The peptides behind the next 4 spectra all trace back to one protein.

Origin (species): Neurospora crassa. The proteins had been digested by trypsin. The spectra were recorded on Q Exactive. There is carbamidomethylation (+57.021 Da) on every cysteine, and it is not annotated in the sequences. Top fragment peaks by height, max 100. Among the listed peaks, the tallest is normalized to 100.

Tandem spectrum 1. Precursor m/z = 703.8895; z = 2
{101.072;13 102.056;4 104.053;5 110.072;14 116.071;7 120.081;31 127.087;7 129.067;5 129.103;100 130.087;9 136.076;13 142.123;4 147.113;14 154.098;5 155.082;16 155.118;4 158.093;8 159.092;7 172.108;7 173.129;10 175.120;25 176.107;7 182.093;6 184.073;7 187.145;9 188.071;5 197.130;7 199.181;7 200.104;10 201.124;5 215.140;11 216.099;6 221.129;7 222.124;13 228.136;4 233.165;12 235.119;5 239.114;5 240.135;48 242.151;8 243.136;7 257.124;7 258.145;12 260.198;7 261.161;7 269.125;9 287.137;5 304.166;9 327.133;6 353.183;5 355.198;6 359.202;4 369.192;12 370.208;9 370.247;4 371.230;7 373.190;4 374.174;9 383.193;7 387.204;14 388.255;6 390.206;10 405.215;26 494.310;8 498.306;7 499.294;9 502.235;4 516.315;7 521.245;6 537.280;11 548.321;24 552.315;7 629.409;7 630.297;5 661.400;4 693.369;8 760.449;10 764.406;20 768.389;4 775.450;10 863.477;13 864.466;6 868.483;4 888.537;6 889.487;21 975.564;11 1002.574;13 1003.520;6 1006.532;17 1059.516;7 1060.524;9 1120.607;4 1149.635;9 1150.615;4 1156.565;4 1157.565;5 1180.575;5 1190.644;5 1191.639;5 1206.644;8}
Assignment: EKFIEMIQQIK 99%
Peak identities:
101.072 → immonium Q
102.056 → a1
104.053 → immonium M
120.081 → immonium F
129.103 → y1-18
130.087 → y1-17
147.113 → y1
240.135 → b2-18
258.145 → b2
260.198 → y2
370.208 → int IQQ
370.247 → y3-18
371.230 → y3-17
373.190 → int MIQ
374.174 → int IEM
387.204 → b3-18
388.255 → y3
390.206 → int FIE
405.215 → b3
498.306 → y4-18
499.294 → y4-17
502.235 → int EMIQ
516.315 → y4
521.245 → int FIEM
629.409 → y5
760.449 → y6
889.487 → y7
1002.574 → y8
1149.635 → y9

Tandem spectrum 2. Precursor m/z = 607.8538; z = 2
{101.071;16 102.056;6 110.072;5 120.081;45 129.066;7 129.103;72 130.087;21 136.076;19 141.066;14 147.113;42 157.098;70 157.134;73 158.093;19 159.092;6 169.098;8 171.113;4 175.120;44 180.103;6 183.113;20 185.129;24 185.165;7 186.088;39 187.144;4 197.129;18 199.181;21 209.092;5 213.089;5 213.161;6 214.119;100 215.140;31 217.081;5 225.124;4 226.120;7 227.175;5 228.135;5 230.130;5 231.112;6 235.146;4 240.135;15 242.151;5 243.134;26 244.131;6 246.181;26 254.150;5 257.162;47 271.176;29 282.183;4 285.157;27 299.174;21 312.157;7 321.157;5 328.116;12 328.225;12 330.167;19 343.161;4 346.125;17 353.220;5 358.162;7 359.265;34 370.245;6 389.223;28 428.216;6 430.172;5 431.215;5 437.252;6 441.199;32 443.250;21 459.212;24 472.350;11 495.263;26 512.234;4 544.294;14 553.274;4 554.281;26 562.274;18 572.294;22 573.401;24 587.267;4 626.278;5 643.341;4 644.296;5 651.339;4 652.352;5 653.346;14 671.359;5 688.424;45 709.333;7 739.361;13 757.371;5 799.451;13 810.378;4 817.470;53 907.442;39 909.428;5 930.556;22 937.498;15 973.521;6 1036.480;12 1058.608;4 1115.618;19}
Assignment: VGGALEDTILVK 99%
Peak identities:
102.056 → immonium E
129.103 → a2
130.087 → y1-17
147.113 → y1
157.098 → b2
186.088 → int GGA
214.119 → b3
242.151 → int GAL
246.181 → y2
257.162 → a4
285.157 → b4
299.174 → int GGAL
312.157 → int DTI-18
328.116 → int EDT-18
328.225 → int TIL
330.167 → int DTI
346.125 → int EDT
358.162 → int LED
359.265 → y3
443.250 → int DTIL
459.212 → int LEDT
472.350 → y4
573.401 → y5
688.424 → y6
799.451 → y7-18
817.470 → y7
930.556 → y8
1058.608 → y10
1115.618 → y11

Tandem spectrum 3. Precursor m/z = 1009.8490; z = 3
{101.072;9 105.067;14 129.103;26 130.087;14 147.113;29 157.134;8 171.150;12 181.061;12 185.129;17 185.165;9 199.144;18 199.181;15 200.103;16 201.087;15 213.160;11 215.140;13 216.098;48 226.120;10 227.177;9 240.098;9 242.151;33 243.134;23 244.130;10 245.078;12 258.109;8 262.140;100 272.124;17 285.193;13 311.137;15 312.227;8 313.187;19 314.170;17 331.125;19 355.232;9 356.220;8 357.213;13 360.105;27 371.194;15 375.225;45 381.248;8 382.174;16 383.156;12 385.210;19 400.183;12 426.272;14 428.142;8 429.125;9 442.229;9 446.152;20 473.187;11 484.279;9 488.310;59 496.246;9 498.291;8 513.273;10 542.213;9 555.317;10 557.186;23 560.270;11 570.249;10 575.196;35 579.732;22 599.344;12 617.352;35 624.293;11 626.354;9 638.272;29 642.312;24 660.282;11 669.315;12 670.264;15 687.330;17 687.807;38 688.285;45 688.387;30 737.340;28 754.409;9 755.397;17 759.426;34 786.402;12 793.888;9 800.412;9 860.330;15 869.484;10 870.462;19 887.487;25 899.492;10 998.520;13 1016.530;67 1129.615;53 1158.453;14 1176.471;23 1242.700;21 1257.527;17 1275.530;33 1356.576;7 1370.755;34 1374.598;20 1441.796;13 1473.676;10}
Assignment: SQDDEIGDGTTGVVVLAGALLEQAAELIDK 99%
Peak identities:
101.072 → immonium Q
129.103 → y1-18
130.087 → y1-17
147.113 → y1
157.134 → int LA-28
171.150 → int VV-28
185.129 → int LA
185.165 → int VL-28
199.144 → int VV
199.181 → int LL-28
200.103 → int QA
201.087 → int AE
213.160 → int VL
215.140 → int EI-28
216.098 → b2
227.177 → int LL
240.098 → int EQ-18
242.151 → int LAG
243.134 → int EI
244.130 → y2-18
245.078 → int DE
258.109 → int EQ
262.140 → y2
272.124 → int AAE
312.227 → int VVL
313.187 → int LAGA
314.170 → int AEL
331.125 → b3
355.232 → int GVVV
356.220 → int LLE
357.213 → y3-18
360.105 → int DDE
371.194 → int LEQ
375.225 → y3
385.210 → int AAEL
400.183 → int EQAA
428.142 → b4-18
429.125 → b4-17
442.229 → int LEQA
446.152 → b4
473.187 → int DDEI
484.279 → int LLEQ
488.310 → y4
557.186 → b5-18
575.196 → b5
599.344 → y5-18
617.352 → y5
660.282 → a6
670.264 → b6-18
688.285 → b6
688.387 → y6
759.426 → y7
860.330 → b8
869.484 → y8-18
870.462 → y8-17
887.487 → y8
998.520 → y9-18
1016.530 → y9
1129.615 → y10
1158.453 → b12-18
1176.471 → b12
1242.700 → y11
1257.527 → b13-18
1275.530 → b13
1370.755 → y13
1374.598 → b14
1441.796 → y14
1473.676 → b15

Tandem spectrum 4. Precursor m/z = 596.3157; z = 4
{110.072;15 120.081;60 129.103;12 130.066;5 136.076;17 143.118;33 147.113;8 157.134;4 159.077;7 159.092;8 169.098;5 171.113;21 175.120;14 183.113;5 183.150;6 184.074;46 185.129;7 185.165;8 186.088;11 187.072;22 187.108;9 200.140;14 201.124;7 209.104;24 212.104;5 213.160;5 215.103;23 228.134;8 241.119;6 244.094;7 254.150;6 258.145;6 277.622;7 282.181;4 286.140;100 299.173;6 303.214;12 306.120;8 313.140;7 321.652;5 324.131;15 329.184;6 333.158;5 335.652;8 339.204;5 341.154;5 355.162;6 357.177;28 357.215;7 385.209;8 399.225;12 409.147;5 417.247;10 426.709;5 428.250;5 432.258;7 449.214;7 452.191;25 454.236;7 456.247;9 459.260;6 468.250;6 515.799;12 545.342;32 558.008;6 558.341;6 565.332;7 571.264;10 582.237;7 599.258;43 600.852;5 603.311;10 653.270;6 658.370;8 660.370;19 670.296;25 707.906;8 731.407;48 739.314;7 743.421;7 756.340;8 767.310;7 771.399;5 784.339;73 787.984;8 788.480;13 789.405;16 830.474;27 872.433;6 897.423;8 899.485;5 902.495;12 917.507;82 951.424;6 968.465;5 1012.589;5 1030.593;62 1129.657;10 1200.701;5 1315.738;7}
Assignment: AHDQFANIAVDAVLSVADLERK 99%
Peak identities:
110.072 → immonium H
120.081 → immonium F
129.103 → y1-18
143.118 → int AV-28
147.113 → y1
157.134 → int IA-28
159.077 → int DA-28
169.098 → int SV-18
171.113 → int AV
183.113 → int LS-18
185.129 → int IA
185.165 → int VL-28
186.088 → int AN
187.072 → int DA
187.108 → int SV
200.140 → int NI-28
201.124 → int LS
209.104 → b2
213.160 → int VL
215.103 → int VD
228.134 → int NI
244.094 → int DQ
258.145 → int SVA
286.140 → int AVD
299.173 → int ANI
303.214 → y2
306.120 → b3-18
324.131 → b3
333.158 → int FAN
335.652 → b6^2+
357.177 → int AVDA
385.209 → int VDAV
399.225 → int IAVD
432.258 → y3
449.214 → b8^2+
452.191 → b4
459.260 → y8^2+
515.799 → y9^2+
545.342 → y4
565.332 → y10^2+
571.264 → a5
582.237 → b5-17
599.258 → b5
600.852 → y11^2+
653.270 → b6-17
658.370 → y12^2+
660.370 → y5
670.296 → b6
707.906 → y13^2+
731.407 → y6
743.421 → y14^2+
756.340 → a7
767.310 → b7-17
784.339 → b7
830.474 → y7
897.423 → b8
917.507 → y8
968.465 → b9
1012.589 → y9-18
1030.593 → y9
1129.657 → y10
1200.701 → y11

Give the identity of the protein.
T-complex protein 1 subunit epsilon (NCU03980, Q7RXK1).

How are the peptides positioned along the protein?
SQDDEIGDGTTGVVVLAGALLEQAAELIDK (102-131), AHDQFANIAVDAVLSVADLERK (186-207), VGGALEDTILVK (220-231), EKFIEMIQQIK (288-298).

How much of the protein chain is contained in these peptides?
The peptides cover 75 of the 550 residues, i.e. 14%.